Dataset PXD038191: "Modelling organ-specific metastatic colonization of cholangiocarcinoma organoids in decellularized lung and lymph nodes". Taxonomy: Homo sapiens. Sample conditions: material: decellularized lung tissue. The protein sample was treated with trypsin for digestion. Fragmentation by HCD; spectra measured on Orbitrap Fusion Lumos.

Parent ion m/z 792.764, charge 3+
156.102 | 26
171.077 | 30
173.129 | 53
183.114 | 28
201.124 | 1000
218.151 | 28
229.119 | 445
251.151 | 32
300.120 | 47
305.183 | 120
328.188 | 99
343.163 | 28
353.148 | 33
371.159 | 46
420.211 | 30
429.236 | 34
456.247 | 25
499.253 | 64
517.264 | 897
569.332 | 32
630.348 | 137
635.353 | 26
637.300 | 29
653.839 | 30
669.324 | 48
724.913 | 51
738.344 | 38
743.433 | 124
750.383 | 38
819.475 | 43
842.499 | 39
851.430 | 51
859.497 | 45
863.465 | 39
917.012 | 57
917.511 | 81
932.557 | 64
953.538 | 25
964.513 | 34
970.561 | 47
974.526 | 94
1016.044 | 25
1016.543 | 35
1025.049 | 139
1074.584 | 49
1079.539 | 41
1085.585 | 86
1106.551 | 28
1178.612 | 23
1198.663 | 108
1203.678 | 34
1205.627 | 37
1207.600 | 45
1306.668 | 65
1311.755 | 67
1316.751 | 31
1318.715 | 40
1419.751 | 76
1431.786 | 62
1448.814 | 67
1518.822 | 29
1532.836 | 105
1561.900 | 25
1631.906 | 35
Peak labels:
218.151 → y2 +AK
305.183 → y3 +S
420.211 → y4 +D
517.264 → y5 +P
630.348 → y6 +I
743.433 → y7 +L
842.499 → y8 +V
970.561 → y9 +Q
1085.585 → y10 +D
1198.663 → y11 +I
1311.755 → y12 +L
1448.814 → y13 +H
724.913 → y13²⁺
1561.900 → y14 +I
859.497 → y16²⁺ +GV
917.012 → y17²⁺ +N(+0.98)
974.526 → y18²⁺ +N(+0.98)
1025.049 → y19²⁺ +T
1074.584 → y20²⁺ +V
229.119 → b2 +DI
328.188 → b3 +V
429.236 → b4 +T
1178.612 → b11
499.253 → y5-H2O
953.538 → y9-NH3
1431.786 → y13-NH3
1016.044 → y19-H2O²⁺
1016.543 → y19-NH3²⁺
201.124 → a2
251.151 → internal-IH
300.120 → internal-PDS
343.163 → internal-DQV
371.159 → internal-PDSA
456.247 → internal-IDQV
917.511 → y17²⁺ M+1
Proposed peptides:
- DIVTN(+0.98)N(+0.98)GVIHLIDQVLIPDSAK: 0.99
Modifications: deamidation on N5 and deamidation on N6
Formula: C105H174N26O36
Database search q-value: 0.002
From protein: Periostin (POSTN, Q15063)
Observed mass: 2375.270 Da
Order not shown by the fragments: D1-I2, G7-V8, A21-K22